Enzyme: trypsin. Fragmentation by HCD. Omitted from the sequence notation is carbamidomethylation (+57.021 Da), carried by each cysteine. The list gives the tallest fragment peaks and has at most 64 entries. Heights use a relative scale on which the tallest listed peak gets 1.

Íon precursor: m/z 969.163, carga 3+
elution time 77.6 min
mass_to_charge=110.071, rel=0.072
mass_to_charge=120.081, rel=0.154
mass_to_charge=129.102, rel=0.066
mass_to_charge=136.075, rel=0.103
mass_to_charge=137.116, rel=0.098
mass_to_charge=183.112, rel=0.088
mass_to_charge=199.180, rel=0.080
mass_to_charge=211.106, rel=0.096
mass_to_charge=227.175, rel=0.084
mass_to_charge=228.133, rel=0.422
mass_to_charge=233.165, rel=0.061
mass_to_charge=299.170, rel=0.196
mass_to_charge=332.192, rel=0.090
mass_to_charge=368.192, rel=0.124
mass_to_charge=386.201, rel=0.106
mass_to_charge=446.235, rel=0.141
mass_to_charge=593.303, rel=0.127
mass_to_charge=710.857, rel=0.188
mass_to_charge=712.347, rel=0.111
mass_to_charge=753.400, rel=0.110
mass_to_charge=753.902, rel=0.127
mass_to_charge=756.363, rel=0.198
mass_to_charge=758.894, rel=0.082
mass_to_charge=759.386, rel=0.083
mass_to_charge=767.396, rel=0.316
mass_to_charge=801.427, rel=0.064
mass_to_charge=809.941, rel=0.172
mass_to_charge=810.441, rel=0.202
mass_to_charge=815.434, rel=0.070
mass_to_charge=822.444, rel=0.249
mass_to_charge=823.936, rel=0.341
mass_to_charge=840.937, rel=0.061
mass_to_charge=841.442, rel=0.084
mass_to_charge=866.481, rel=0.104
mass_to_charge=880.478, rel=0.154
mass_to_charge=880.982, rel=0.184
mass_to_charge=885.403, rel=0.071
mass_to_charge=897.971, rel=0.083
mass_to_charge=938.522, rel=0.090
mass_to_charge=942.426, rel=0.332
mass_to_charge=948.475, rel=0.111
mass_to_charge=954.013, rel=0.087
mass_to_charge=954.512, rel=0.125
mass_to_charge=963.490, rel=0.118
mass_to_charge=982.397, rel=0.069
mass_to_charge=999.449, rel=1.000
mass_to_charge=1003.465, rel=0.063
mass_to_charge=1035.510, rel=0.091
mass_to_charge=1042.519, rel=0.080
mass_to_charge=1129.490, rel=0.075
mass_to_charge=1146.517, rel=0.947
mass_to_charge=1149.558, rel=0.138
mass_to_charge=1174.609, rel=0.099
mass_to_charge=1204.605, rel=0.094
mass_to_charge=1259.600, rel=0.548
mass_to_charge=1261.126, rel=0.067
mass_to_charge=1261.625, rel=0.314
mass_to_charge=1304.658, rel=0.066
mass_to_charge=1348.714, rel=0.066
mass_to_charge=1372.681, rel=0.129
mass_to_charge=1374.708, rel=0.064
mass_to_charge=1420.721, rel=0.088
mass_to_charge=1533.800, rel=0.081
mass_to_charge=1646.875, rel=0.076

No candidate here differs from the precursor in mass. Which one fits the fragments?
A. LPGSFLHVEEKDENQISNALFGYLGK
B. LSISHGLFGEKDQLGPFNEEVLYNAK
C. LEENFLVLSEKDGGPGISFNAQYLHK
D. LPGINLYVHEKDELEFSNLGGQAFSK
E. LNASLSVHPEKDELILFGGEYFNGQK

Answer: E (LNASLSVHPEKDELILFGGEYFNGQK).

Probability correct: 99%
Ions assigned:
110.071  imm(H)
120.081  imm(F)
129.102  y1-H2O
136.075  imm(Y)
199.180  internal LI-CO
211.106  b2-NH3
227.175  internal LI
228.133  b2
299.170  b3
332.192  y3
368.192  b4-H2O
386.201  b4
446.235  y4
593.303  y5
710.857  b13²⁺
712.347  internal PEKDEL
756.363  y6
767.396  b14²⁺
815.434  b15-NH3²⁺
822.444  b8
823.936  b15²⁺
880.478  b16²⁺
880.982  b16²⁺ isotope
885.403  y7
942.426  y8
954.013  b17²⁺
954.512  b17²⁺ isotope
963.490  prec-NH3³⁺
999.449  y9
1042.519  y18²⁺
1129.490  y10-NH3
1146.517  y10
1259.600  y11
1372.681  y12
1533.800  b14
1646.875  b15